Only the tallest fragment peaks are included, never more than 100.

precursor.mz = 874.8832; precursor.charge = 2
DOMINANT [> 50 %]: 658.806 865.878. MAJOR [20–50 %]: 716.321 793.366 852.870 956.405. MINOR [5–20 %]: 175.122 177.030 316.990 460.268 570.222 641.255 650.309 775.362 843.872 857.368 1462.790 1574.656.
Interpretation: TTDDHATVDMSDRER
Confidence: 99%
Formula: C67H109N23O30S
Monoisotopic mass: 1747.7431 Da
Error: +5.0 ppm
From protein: 5'-deoxynucleotidase (C3Y92_02985, A0A4P6HK82)
Measured neutral mass: 1747.752 Da
Peak identities: y(1) = 175.122, y(3) = 460.268, b(5) = 570.222, b(6) = 641.255, y(11)-NH3^2 = 650.309, y(11)^2 = 658.806, y(12)^2 = 716.321, y(6)-H2O = 775.362, y(6) = 793.366, p-H2O^2 = 865.878, b(9) = 956.405, b(14) = 1574.656

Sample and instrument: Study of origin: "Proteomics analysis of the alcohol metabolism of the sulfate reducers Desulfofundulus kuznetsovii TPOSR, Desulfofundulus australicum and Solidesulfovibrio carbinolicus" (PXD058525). Label-free proteomics of sulfate-reducing bacteria grown on different alcohols as electron donors, with lactate as a non-alcohol control, to identify the alcohol dehydrogenases and aldehyde oxidoreductases used. Desulfofundulus kuznetsovii TPOSR was grown on methanol, ethanol, propanediols, butanol, pentanol and heptanol, with and without cobalt and vitamin B12. Desulfofundulus australicum and Solidesulfovibrio carbinolicus were grown on methanol, ethanol and lactate, in biological triplicates. Sample conditions: material: cells; genotype: wild type; treatment: electron donor: ethanol; dose: 20 mM; medium: sulfate basal medium with cobalt and vitamin B12; time: mid-exponential phase. Digestion of the proteins employed trypsin. Instrument: Orbitrap Exploris 480, HCD.